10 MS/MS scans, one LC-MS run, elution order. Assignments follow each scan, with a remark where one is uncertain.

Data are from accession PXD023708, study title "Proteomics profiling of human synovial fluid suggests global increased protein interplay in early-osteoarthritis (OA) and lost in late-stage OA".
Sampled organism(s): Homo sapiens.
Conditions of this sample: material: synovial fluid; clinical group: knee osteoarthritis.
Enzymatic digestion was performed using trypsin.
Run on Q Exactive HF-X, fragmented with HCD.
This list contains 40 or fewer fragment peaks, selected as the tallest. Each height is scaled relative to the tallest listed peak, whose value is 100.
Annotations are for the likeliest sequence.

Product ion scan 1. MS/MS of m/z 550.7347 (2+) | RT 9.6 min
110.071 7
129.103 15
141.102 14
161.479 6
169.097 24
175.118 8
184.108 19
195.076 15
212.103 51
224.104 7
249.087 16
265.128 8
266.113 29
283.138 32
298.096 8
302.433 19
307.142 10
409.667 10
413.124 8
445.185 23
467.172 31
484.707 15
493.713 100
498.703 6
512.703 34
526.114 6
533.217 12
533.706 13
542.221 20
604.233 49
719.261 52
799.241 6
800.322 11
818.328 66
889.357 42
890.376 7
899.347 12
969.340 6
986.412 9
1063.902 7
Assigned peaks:
| m/z | ion |
|---|---|
| 110.071 | H immonium |
| 129.103 | y1-H2O |
| 141.102 | internal-PA-CO |
| 169.097 | internal-PA |
| 184.108 | a2 |
| 195.076 | b2-NH3 |
| 212.103 | b2 |
| 265.128 | b3-H2O |
| 266.113 | b3-NH3 |
| 283.138 | b3 |
| 298.096 | internal-HC[Carbamidomethyl] |
| 307.142 | y2 |
| 409.667 | y6^2+ |
| 413.124 | internal-DHC[Carbamidomethyl] |
| 445.185 | y7^2+ |
| 467.172 | y3 |
| 484.707 | y8-H2O^2+ |
| 493.713 | y8^2+ |
| 542.221 | precursor-NH3^2+ |
| 604.233 | y4 |
| 719.261 | y5 |
| 800.322 | y6-H2O |
| 818.328 | y6 |
| 889.357 | y7 |
| 986.412 | y8 |
Top hit: NPAVDHC[Carbamidomethyl]C[Carbamidomethyl]K
Reliability: 99%
Molecular formula: C43H69N15O15S2
Neutral mass: 1099.455 Da

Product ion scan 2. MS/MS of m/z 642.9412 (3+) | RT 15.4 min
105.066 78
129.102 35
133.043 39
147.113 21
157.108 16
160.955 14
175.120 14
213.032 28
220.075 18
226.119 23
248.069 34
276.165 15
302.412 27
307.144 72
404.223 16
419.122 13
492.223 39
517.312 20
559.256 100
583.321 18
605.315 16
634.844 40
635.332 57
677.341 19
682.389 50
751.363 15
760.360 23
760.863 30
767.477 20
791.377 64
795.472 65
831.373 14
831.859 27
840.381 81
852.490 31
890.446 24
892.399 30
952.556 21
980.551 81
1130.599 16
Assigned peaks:
| m/z | ion |
|---|---|
| 133.043 | C(cam) immonium |
| 157.108 | y1-H2O |
| 175.120 | y1 |
| 220.075 | a2 |
| 248.069 | b2 |
| 276.165 | y2 |
| 404.223 | y3 |
| 419.122 | internal-C[Carbamidomethyl]EE |
| 517.312 | y4 |
| 677.341 | y5 |
| 751.363 | y12-H2O^2+ |
| 760.360 | y12^2+ |
| 760.863 | y12^2+ isotope |
| 791.377 | y6 |
| 831.373 | y13-H2O^2+ |
| 831.859 | y13-NH3^2+ |
| 840.381 | y13^2+ |
| 890.446 | y7 |
Top hit: SC[Carbamidomethyl]C[Carbamidomethyl]EEQN[Deamidated]KVNC[Carbamidomethyl]LQTR
Reliability: 85%
Lower-ranked matches: SC[Carbamidomethyl]C[Carbamidomethyl]EEQ[Deamidated]NKVNC[Carbamidomethyl]LQTR (15%)
These differ only in where the modification sits.
Molecular formula: C73H123N25O30S3
Neutral mass: 1925.802 Da

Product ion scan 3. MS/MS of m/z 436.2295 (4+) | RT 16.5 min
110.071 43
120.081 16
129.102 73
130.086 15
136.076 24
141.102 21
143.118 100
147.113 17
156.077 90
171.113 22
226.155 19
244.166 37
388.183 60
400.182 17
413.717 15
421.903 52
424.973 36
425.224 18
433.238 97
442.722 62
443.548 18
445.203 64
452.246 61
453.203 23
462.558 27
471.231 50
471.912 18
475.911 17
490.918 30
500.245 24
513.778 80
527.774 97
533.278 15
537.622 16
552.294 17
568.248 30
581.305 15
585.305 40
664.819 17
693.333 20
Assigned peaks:
| m/z | ion |
|---|---|
| 120.081 | F immonium |
| 129.102 | y1-H2O |
| 130.086 | y1-NH3 |
| 147.113 | y1 |
| 226.155 | y2-H2O |
| 244.166 | y2 |
| 433.238 | y11^3+ |
| 443.548 | b11^3+ |
| 445.203 | b4 |
| 462.558 | b12^3+ |
| 500.245 | b13^3+ |
| 533.278 | y13^3+ |
| 552.294 | y14^3+ |
| 581.305 | precursor^3+ |
| 664.819 | b11^2+ |
| 693.333 | b12^2+ |
Top hit: SGK[Carbamidomethyl]DPDRFRPDGLPK
Reliability: 55%
Lower-ranked matches: [Carbamidomethyl]-SGKDPDRFRPDGLPK (5%)
These differ only in where the modification sits.
Neutral mass: 1740.889 Da

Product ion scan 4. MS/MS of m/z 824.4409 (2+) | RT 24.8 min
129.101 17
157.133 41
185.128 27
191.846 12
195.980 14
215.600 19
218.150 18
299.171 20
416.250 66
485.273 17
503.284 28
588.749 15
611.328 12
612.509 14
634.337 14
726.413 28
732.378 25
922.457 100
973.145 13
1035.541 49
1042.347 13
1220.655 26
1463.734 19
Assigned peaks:
| m/z | ion |
|---|---|
| 129.101 | y1-H2O |
| 157.133 | a2 |
| 185.128 | b2 |
| 218.150 | y2 |
| 299.171 | b3 |
| 416.250 | y4 |
| 485.273 | y5-H2O |
| 503.284 | y5 |
| 726.413 | b6 |
| 732.378 | y13^2+ |
| 922.457 | y9 |
| 1035.541 | y10 |
| 1220.655 | y11 |
| 1463.734 | y13 |
Top hit: AINEK[Carbamidomethyl]LGQYASPTAK
Reliability: 75%
Neutral mass: 1646.867 Da

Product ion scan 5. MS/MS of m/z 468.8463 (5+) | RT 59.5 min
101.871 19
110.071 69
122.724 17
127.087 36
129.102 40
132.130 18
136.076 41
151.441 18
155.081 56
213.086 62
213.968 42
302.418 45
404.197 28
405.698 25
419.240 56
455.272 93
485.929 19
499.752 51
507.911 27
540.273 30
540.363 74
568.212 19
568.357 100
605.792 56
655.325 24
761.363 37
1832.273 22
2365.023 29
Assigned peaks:
| m/z | ion |
|---|---|
| 110.071 | H immonium |
| 127.087 | internal-PG-CO |
| 136.076 | Y immonium |
| 155.081 | internal-PG |
| 213.086 | internal-PD |
| 404.197 | y10^3+ |
| 419.240 | y3 |
| 455.272 | b4 |
| 499.752 | y8^2+ |
| 507.911 | y13^3+ |
| 540.363 | a5 |
| 568.357 | b5 |
| 605.792 | y10^2+ |
| 655.325 | y11^2+ |
| 761.363 | y13^2+ |
Top hit: RQLGLPGPPDVPDHAAYHPFR
Reliability: 90%
Molecular formula: C107H158N32O28
Neutral mass: 2339.195 Da

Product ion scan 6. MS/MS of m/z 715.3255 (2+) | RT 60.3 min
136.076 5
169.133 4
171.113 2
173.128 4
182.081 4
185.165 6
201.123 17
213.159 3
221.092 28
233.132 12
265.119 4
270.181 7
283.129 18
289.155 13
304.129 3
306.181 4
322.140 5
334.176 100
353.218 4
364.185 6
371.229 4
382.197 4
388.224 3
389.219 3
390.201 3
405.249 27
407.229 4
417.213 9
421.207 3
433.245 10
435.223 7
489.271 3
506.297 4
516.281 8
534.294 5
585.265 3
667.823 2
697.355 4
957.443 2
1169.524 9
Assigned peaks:
| m/z | ion |
|---|---|
| 136.076 | Y immonium |
| 233.132 | a2 |
| 585.265 | y10^2+ |
| 957.443 | y8 |
| 1169.524 | y10 |
Top hit: M[Oxidation]IPDGDFNSYVR
Reliability: 35%
Neutral mass: 1428.636 Da

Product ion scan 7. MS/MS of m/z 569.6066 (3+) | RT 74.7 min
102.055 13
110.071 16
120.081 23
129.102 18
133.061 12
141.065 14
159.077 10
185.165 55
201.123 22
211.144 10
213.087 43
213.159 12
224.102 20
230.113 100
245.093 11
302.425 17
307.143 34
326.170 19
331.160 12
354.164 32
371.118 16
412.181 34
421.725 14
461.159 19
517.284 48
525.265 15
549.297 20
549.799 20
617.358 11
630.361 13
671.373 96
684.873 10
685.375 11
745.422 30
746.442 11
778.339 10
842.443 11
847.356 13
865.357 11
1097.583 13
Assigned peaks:
| m/z | ion |
|---|---|
| 110.071 | H immonium |
| 120.081 | F immonium |
| 129.102 | y1-H2O |
| 307.143 | y2 |
| 326.170 | internal-PDL |
| 421.725 | y7^2+ |
| 461.159 | b3 |
| 517.284 | y4 |
| 630.361 | y5 |
| 778.339 | b6 |
| 842.443 | y7 |
| 847.356 | b7-H2O |
| 865.357 | b7 |
Top hit: C[Carbamidomethyl]YHFGLSPDLPIC[Carbamidomethyl]K
Reliability: 90%
Molecular formula: C77H115N19O21S2
Neutral mass: 1705.798 Da

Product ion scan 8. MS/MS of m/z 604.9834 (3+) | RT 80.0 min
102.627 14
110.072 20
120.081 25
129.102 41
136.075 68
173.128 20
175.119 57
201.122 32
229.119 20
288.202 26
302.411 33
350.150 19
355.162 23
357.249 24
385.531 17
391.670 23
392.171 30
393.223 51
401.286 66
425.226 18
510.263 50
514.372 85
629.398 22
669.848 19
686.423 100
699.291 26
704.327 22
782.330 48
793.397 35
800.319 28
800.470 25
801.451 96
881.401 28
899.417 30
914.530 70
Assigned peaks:
| m/z | ion |
|---|---|
| 173.128 | internal-TV-CO |
| 175.119 | y1 |
| 201.122 | internal-TV |
| 229.119 | internal-LD |
| 288.202 | y2 |
| 355.162 | internal-PEQ |
| 401.286 | y3 |
| 514.372 | y4 |
| 629.398 | y5 |
| 686.423 | y6 |
| 699.291 | b6 |
| 782.330 | b7-H2O |
| 801.451 | y7 |
| 881.401 | b8-H2O |
| 899.417 | b8 |
| 914.530 | y8 |
Top hit: SPEQQETVLDGN[Deamidated]LIIR
Reliability: 99%
Molecular formula: C77H129N21O29
Neutral mass: 1811.928 Da

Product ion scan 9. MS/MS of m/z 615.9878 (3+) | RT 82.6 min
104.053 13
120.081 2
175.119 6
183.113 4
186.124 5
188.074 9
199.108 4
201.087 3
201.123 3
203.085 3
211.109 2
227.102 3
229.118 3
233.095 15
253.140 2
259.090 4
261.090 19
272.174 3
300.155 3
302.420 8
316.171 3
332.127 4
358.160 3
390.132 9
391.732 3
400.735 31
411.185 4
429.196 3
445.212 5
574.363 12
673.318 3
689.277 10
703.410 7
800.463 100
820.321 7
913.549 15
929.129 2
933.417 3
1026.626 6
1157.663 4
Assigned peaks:
| m/z | ion |
|---|---|
| 104.053 | M immonium |
| 175.119 | y1 |
| 199.108 | internal-PE-CO |
| 201.087 | internal-EA |
| 201.123 | internal-EV-CO |
| 203.085 | internal-AM |
| 211.109 | internal-EV-H2O |
| 227.102 | internal-PE |
| 229.118 | internal-EV |
| 233.095 | a2 |
| 259.090 | internal-EE |
| 261.090 | b2 |
| 300.155 | internal-VEA |
| 316.171 | internal-AML |
| 332.127 | internal-EAM |
| 358.160 | internal-EEV |
| 390.132 | b3 |
| 391.732 | y6-H2O^2+ |
| 400.735 | y6^2+ |
| 429.196 | internal-EVEA |
| 445.212 | internal-EAML |
| 574.363 | y4 |
| 689.277 | b6 |
| 703.410 | y5 |
| 800.463 | y6 |
| 820.321 | b7 |
| 913.549 | y7 |
| 933.417 | b8 |
| 1026.626 | y8 |
| 1157.663 | y9 |
Top hit: MEEVEAMLLPETLK[Carbamidomethyl]R
Reliability: 70%
Neutral mass: 1844.942 Da

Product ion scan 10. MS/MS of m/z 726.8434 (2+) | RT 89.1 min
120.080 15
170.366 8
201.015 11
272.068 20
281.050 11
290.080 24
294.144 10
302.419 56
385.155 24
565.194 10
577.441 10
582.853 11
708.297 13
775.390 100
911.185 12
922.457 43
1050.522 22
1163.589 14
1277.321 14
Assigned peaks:
| m/z | ion |
|---|---|
| 120.080 | F immonium |
| 272.068 | b2-H2O |
| 290.080 | b2 |
| 385.155 | b3-H2O |
| 775.390 | y6 |
| 922.457 | y7 |
| 1050.522 | y8 |
| 1163.589 | y9 |
Top hit: EC[Carbamidomethyl]IQFPFVC[Carbamidomethyl]PR
Reliability: 90%
Molecular formula: C65H97N17O17S2
Neutral mass: 1451.672 Da